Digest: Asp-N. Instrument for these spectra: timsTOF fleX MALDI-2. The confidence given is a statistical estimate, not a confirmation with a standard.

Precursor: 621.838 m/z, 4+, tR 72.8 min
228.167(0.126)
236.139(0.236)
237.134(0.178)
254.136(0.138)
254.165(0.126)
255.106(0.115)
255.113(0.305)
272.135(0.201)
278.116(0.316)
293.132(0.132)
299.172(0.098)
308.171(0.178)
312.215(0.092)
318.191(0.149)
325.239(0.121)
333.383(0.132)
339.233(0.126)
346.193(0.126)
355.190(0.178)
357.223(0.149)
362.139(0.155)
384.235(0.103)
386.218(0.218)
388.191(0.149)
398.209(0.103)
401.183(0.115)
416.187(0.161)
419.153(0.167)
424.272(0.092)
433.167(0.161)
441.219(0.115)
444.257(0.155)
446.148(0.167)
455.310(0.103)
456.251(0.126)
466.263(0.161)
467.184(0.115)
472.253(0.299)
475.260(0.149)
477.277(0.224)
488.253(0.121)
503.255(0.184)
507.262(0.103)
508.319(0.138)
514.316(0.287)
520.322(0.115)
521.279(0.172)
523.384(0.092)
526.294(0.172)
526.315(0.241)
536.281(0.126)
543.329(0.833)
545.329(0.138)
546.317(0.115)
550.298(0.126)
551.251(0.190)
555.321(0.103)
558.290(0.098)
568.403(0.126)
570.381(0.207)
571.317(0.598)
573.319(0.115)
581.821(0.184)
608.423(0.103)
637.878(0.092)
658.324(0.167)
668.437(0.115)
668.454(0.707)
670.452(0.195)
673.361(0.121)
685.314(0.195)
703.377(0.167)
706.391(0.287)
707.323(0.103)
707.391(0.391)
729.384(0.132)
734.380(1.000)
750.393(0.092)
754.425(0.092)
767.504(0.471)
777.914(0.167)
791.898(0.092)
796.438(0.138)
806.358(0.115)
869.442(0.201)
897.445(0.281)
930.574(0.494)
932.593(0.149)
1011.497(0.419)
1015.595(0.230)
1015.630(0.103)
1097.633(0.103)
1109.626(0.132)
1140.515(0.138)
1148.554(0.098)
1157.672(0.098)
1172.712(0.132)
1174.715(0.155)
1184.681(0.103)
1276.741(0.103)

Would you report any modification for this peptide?
No modification to report.

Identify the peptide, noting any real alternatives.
{"DRISVYYNEATGGKYVPRAILV": 0.99}

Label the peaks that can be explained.
b(2)-NH3	255.106
b(2)	272.135
a(3)	357.223
a(4)	444.257
b(4)	472.253
b(5)	571.317
y(6)	668.437
b(12)++	685.314
b(6)	734.380
y(7)	767.504
b(7)	897.445
y(8)	930.574
b(8)	1011.497
b(9)	1140.515
y(11)	1172.712

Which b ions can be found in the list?
b2, b4, b5, b6, b7, b8, b9 and b12.